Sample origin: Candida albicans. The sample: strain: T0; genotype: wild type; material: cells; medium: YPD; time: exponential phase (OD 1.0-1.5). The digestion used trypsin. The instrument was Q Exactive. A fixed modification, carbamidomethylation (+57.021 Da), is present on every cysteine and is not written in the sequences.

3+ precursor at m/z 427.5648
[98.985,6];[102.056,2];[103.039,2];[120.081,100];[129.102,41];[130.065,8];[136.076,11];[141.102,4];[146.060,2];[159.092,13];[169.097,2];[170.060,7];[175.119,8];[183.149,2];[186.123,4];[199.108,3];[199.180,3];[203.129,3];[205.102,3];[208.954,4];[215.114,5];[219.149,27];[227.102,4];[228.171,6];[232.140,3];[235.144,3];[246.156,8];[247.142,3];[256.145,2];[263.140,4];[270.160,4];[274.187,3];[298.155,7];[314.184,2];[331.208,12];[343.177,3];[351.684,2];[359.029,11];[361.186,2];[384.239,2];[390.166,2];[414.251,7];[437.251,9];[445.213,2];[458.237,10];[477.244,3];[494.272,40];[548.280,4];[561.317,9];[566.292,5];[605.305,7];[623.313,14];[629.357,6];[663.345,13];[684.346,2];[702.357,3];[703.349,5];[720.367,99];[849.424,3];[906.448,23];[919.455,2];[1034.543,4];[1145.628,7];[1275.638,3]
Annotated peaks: none
Match: unassigned
Precursor neutral mass: 1279.673 Da